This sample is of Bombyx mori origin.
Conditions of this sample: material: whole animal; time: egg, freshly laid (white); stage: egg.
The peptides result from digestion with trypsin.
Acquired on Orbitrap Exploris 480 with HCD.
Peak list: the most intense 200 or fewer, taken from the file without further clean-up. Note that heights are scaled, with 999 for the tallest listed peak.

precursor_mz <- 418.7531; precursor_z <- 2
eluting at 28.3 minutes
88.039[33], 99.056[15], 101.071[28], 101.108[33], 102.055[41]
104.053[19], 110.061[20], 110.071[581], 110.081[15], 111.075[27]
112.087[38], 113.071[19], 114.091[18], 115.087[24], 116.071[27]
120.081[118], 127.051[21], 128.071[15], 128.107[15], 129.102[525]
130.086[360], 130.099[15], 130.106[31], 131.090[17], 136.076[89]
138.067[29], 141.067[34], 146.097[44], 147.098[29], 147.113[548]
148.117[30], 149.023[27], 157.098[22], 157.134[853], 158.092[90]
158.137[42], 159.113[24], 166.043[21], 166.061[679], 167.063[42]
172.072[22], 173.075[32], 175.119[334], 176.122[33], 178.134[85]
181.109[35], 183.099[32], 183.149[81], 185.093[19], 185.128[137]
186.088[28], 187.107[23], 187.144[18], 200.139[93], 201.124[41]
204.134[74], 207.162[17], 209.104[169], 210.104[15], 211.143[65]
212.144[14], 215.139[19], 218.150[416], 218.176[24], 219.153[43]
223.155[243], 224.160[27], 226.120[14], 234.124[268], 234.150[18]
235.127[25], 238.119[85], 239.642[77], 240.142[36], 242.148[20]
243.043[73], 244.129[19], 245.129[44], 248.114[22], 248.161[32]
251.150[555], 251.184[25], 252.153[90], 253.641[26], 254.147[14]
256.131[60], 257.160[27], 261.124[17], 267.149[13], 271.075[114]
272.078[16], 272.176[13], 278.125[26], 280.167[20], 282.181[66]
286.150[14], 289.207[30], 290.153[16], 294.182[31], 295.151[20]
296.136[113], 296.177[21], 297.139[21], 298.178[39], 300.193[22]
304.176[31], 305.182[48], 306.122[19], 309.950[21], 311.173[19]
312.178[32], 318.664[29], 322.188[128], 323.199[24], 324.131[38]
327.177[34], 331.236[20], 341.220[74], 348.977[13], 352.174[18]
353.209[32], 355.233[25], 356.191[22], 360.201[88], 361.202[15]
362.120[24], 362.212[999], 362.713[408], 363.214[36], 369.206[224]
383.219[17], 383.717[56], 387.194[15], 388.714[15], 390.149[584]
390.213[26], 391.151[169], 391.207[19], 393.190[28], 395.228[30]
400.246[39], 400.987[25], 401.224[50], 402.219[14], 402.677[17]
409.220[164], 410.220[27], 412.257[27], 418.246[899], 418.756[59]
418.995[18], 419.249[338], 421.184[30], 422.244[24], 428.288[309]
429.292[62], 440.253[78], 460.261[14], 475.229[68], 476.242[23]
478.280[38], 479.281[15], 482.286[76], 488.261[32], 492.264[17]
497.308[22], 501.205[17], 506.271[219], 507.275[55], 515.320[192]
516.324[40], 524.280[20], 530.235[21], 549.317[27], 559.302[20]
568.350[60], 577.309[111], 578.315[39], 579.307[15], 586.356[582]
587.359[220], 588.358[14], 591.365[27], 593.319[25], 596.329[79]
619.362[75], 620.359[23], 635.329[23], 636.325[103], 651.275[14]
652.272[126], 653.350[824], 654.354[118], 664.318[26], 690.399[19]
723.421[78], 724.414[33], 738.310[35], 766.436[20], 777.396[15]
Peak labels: y7++ (362.212), int. IA-CO (157.134), y6 (586.356), immonium H (110.071), b2 (251.150), y1 (147.113), y1-H2O (129.102), y2 (218.150), y7++ 13C (362.713), y1-NH3 (130.086), y4 (428.288), a2 (223.155), y6 13C (587.359), b5 (506.271), y5 (515.320), int. HA (209.104), b4 (409.220), int. IA (185.128), b3 (322.188), int. HAS (296.136), y2-H2O (200.139), b2 13C (252.153), int. ASP-H2O (238.119), int. PI-CO (183.149), y7 (723.421), b6 (619.362), int. PIA (282.181), int. PI (211.143), y4 13C (429.292), y6-H2O (568.350), int. ASP (256.131), parent++ (418.756), b5 13C (507.275), y2 13C (219.153), int. IA-CO 13C (158.137), y2-NH3 (201.124), y5 13C (516.324), int. SPI (298.178), a5 (478.280), y7++ 13C2 (363.214), int. HA-CO (181.109), immonium K (101.108), b5-H2O (488.261), y7-H2O++ (353.209), y1-H2O 13C (130.106), b3-H2O (304.176), y1 13C (148.117), int. HASP (393.190), a6 (591.365), immonium H 13C (111.075), b4 13C (410.220), a2 13C (224.160), b5++ (253.641), int. HAS-H2O (278.125), y5-H2O (497.308), int. SP-CO (157.098), int. HAS 13C (297.139), y3 (331.236), int. SPI-H2O (280.167), b7 (690.399), int. SP (185.093), b4-H2O (391.207), y1-NH3 13C (131.090), a5 13C (479.281), y6 13C2 (588.358)
Leading candidate: IHASPIAK
ID confidence: 99%
Calculated monoisotopic mass: 835.4916 Da
Intensity explained: 53%
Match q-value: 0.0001
Source protein: 26S proteasome regulatory ATPase subunit 10B (733024, Q1HPL0)
Measured neutral mass: 835.492 Da
Residues whose order the peaks leave open: none